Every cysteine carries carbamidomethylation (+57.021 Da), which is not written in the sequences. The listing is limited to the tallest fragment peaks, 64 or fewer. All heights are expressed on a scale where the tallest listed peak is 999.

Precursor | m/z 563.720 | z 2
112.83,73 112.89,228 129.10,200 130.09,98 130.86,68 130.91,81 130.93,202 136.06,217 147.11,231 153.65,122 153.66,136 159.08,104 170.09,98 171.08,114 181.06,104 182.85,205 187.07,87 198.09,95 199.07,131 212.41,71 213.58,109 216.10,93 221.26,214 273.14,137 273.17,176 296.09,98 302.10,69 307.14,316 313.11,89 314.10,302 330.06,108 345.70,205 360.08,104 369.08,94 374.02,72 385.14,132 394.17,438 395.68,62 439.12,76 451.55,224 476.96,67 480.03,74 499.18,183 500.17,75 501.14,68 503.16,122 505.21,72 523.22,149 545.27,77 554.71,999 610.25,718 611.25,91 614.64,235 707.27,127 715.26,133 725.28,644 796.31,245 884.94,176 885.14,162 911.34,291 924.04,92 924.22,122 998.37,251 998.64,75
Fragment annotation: y1 +K at 147.11, y2 +C at 307.14, y3 +S at 394.17, y4 +E at 523.22, y5 +S at 610.25, y6 +D at 725.28, y7 +A at 796.31, y8 +D at 911.34, y9 +S at 998.37, b2 +QS at 216.10, y1-H2O at 129.10, y1-NH3 at 130.09, y4-H2O at 505.21, y6-H2O at 707.27, b2-H2O at 198.09, b2-NH3 at 199.07, b3-H2O at 313.11, b3-NH3 at 314.10, b4-NH3 at 385.14, b5-H2O at 499.18, b7-H2O at 715.26, precursor-H2O++ at 554.71, int. DA-CO at 159.08, int. DA at 187.07, int. DAD at 302.10
Possible sequences:
1. QSDADSESCK, confident
Theoretical neutral mass: 1125.4244 Da
Explained intensity: 56%
Taxon: Saccharomyces cerevisiae
Residues the ladder does not order: none

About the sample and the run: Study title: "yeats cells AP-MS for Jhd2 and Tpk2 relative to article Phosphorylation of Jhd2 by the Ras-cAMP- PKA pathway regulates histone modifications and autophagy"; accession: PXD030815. Origin (species): Saccharomyces cerevisiae. Sample conditions: material: affinity-purified protein complexes from cell lysate; medium: YPD rich medium; time: grown to OD600 1.0; extract: anti-FLAG or IgG bead affinity purification, on-bead trypsin digest. The digesting enzyme was trypsin. Instrument: Q Exactive HF (fragmentation by HCD).